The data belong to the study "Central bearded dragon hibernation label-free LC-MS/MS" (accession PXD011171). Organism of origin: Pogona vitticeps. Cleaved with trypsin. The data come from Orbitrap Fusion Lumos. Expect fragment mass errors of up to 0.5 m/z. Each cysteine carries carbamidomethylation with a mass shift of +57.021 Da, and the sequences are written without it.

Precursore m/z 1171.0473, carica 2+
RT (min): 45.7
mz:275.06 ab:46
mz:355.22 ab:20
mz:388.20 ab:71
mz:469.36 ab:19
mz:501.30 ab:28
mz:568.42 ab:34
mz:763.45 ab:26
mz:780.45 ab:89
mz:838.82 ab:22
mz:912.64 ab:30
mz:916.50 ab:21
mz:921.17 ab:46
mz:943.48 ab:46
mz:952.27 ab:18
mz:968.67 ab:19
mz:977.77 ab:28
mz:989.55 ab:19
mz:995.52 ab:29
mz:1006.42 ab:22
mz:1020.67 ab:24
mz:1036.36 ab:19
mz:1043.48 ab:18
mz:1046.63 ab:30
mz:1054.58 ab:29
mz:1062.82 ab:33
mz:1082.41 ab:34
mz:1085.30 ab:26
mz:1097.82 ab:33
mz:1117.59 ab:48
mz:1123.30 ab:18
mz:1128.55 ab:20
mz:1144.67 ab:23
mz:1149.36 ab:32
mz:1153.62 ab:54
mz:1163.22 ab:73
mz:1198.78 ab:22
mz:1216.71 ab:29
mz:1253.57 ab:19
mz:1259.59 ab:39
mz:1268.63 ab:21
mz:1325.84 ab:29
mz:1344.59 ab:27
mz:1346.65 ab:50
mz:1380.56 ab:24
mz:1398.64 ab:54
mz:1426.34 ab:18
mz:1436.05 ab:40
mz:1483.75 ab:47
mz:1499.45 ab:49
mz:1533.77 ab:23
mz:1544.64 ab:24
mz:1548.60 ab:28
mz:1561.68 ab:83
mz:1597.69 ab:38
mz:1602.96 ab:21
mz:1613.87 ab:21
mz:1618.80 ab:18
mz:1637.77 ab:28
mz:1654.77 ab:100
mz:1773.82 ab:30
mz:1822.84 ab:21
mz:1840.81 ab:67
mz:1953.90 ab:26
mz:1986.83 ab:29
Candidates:
1. NCIIWGNHSSTQYPDVNHAK [very high]
Modifications: only the fixed ones; Formula: C101H149N31O32S; Error: +4.0 ppm; Bonds covered: 13 of 19; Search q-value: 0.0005; Protein match: Malate dehydrogenase (MDH1, A0A6J0UFW8); Residues: 180-199; Neutral mass: 2340.080 Da; Order not fixed by the main ion series: N1-C2, S10-Q12, P14-D15, H18-K20
Matched peaks: 355.22 y_3 +HAK, 469.36 y_4 +N, 568.42 y_5 +V, 780.45 y_7 +PD, 943.48 y_8 +Y, 1259.59 y_11 +STQ, 1346.65 y_12 +S, 1483.75 y_13 +H, 1597.69 y_14 +N, 1654.77 y_15 +G, 1840.81 y_16 +W, 921.17 y_16^2+, 1953.90 y_17 +I, 977.77 y_17^2+, 275.06 b_2 +NC, 388.20 b_3 +I, 501.30 b_4 +I, 995.52 b_8, 1082.41 b_9 +S, 1398.64 b_12 +STQ, 1561.68 b_13 +Y, 1773.82 b_15 +PD, 1986.83 b_17 +VN, 763.45 y_7-17, 1637.77 y_15-17, 1822.84 y_16-18, 968.67 y_17-18^2+, 1253.57 b_11-17, 1380.56 b_12-18, 1544.64 b_13-17, 1054.58 a_9 or y_9-17